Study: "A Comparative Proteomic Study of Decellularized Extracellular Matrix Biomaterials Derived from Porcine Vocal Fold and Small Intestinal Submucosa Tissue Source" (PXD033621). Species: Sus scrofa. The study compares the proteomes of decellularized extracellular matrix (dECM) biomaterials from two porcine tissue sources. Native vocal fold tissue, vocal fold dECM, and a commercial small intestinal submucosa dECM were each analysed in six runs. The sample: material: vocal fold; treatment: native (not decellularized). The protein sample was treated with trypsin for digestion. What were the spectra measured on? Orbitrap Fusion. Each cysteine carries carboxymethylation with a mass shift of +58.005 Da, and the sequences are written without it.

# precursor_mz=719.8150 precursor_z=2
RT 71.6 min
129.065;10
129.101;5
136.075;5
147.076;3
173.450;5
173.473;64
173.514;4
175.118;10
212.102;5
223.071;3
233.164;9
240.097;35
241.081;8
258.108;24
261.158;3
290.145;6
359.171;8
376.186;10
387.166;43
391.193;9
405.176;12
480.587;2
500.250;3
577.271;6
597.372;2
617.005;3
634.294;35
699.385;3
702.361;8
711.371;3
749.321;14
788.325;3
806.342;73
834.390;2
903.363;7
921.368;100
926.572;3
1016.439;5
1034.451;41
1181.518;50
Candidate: EQFLDGDGWTDR (confidence 0.99)
Modifications: none
Chemical formula: C62H87N17O23
Calculated mass: 1437.6161 Da
Taxon: Sus scrofa
Order not fixed by the main ion series: E1-Q2
Fragment matches:
175.118: y1+
290.145: y2+
391.193: y3+
577.271: y4+
634.294: y5+
749.321: y6+
806.342: y7+
921.368: y8+
1034.451: y9+
1181.518: y10+
258.108: b2+
405.176: b3+
903.363: y8-H2O+
1016.439: y9-H2O+
240.097: b2-H2O+
241.081: b2-NH3+
387.166: b3-H2O+
500.250: b4-H2O+
233.164: internal FL-CO
261.158: internal FL
376.186: internal FLD